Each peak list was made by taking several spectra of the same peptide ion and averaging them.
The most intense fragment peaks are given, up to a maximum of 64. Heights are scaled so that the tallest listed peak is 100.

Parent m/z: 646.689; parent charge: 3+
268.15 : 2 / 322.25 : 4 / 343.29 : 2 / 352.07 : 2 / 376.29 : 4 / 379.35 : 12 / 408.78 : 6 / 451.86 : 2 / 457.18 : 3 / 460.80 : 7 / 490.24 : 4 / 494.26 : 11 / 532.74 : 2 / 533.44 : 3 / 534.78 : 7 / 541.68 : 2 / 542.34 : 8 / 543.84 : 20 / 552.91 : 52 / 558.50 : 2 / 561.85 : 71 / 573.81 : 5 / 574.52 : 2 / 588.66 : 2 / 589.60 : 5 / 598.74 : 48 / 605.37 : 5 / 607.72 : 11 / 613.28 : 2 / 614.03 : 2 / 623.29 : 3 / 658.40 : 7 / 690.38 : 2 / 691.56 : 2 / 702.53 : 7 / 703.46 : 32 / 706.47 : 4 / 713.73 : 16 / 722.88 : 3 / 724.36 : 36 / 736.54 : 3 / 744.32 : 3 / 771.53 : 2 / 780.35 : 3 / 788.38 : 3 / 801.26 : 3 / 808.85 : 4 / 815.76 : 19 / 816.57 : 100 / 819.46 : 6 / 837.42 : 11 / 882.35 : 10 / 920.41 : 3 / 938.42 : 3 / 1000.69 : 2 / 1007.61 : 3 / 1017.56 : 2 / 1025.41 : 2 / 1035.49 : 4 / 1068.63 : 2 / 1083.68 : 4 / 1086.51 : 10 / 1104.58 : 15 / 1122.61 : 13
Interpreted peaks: 322.25 (y2) | 379.35 (y3) | 494.26 (y4) | 623.29 (y5) | 724.36 (y6) | 837.42 (y7) | 938.42 (y8) | 1122.61 (y10) | 561.85 (y10(2+)) | 343.29 (b1) | 490.24 (b2) | 703.46 (b5) | 816.57 (b6) | 1000.69 (b8) | 607.72 (b10(2+)) | 658.40 (b11(2+)) | 882.35 (b15(2+)) | 605.37 (y5-H2O) | 819.46 (y7-H2O) | 1104.58 (y10-H2O) | 552.91 (y10-H2O(2+)) | 1083.68 (b9-H2O) | 542.34 (b9-H2O(2+)) | 598.74 (b10-H2O(2+)) | 771.53 (b13-H2O(2+))
Interpretation: [TMT6plex]-IFVGGLPSTLTEDGFR
Conf.: firm, 99%
Modified residues: a TMT 6/10/11-plex tag on the N-terminus | Calculated monoisotopic mass: 1937.0461 Da | Backbone bonds with an ion: 12 of 15 | Order not shown by the fragments: V3-G5, P7-S8

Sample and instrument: The biological material was derived from Zea mays. For these spectra the fragmentation method was CID. Expect fragment mass errors of up to 0.5 m/z.